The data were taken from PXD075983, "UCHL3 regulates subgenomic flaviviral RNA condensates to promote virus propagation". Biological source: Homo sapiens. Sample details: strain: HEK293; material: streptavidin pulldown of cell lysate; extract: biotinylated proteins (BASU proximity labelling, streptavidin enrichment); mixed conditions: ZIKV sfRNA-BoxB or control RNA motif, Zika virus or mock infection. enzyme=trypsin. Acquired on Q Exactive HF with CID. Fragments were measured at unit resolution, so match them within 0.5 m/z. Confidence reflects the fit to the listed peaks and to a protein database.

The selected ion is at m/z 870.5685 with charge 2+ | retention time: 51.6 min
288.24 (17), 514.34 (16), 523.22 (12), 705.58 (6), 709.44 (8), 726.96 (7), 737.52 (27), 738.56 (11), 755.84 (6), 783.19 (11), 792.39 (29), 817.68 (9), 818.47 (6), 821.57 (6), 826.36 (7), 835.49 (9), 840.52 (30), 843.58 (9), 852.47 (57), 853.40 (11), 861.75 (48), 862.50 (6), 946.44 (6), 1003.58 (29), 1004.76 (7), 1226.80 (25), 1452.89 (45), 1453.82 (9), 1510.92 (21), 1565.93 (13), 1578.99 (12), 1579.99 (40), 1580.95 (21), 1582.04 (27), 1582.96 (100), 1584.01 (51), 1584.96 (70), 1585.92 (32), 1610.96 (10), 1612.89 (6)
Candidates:
* [+304.2071]-K[+304.2071]GK[+304.2071]PELR	0.95
Formula: C60[13C]21H141N15[15N]6O19; Share of listed intensity explained: 32%; Backbone bonds with an ion: 5 of 6; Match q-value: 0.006; Protein's organism: Homo sapiens; Precursor neutral mass: 1739.122 Da; Residues whose order the peaks leave open: P4-E5
Assignments:
861.75 → precursor-H2O^2
1452.89 → b_5
1003.58 → y_6
737.52 → b_1
1226.80 → b_3
288.24 → y_2
514.34 → y_4
1565.93 → b_6
738.56 → b_1+i
1453.82 → b_5+i
709.44 → a_1
1004.76 → y_6+i
726.96 → b_5^2
862.50 → precursor-NH3^2
946.44 → y_5